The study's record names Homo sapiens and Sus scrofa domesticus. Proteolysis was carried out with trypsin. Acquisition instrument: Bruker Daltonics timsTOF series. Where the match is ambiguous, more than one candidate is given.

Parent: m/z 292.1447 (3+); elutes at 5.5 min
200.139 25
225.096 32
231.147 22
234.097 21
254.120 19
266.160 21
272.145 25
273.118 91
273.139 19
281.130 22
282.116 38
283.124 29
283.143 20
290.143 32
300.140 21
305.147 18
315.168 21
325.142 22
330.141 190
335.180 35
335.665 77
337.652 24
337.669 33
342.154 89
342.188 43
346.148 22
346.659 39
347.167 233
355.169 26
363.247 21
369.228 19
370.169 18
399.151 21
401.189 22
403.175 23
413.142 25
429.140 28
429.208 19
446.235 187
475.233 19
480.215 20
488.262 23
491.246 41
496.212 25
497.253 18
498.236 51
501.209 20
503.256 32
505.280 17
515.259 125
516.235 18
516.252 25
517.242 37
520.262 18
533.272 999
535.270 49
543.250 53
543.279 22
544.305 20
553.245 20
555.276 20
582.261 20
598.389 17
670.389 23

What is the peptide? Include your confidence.
#1 FGHSVGDR, 0.99

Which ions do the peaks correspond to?
225.096 = int(HS), 273.118 = y2-NH3, 282.116 = int(GHS), 290.143 = y2, 330.141 = y3-NH3, 335.665 = y6^2, 342.154 = b3, 347.167 = y3, 355.169 = y7-H2O^2, 429.208 = y4-NH3, 446.235 = y4, 515.259 = y5-H2O, 516.235 = y5-NH3, 533.272 = y5

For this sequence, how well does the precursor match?
Theoretical m/z 292.1437; mass error +3.4 ppm.